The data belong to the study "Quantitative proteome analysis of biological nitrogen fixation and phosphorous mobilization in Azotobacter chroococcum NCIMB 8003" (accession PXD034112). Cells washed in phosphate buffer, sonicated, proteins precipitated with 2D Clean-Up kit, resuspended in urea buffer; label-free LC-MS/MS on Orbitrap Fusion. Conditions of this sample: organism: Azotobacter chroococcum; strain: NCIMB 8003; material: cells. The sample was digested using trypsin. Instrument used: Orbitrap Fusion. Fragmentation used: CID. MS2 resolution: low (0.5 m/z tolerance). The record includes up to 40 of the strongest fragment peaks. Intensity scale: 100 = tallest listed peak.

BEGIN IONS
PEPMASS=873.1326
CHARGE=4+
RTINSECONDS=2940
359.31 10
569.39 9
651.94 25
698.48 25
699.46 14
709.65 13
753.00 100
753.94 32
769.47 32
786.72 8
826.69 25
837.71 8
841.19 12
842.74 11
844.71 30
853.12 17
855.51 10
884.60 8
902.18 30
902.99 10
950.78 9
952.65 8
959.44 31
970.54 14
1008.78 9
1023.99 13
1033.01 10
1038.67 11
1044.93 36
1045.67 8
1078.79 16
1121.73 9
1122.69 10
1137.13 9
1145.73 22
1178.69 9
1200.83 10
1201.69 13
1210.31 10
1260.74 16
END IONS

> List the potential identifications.
MKVPLEANSTEDEQDC[+47.9847]FSDNTHNAHFYNGK [high]

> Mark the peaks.
b(3) = 359.31, b(5) = 569.39, y(11)^2 = 651.94, b(6) = 698.48, b(6)+i = 699.46, y(12)^2 = 709.65, y(13)^2 = 753.00, b(7) = 769.47, y(14)^2 = 826.69, b(15)^2 = 844.71, a(8) = 855.51, y(15)^2 = 902.18, b(9)-18 = 952.65, y(16)^2 = 959.44, b(9) = 970.54, y(19)^2 = 1145.73, y(20)^2 = 1210.31, y(21)^2 = 1260.74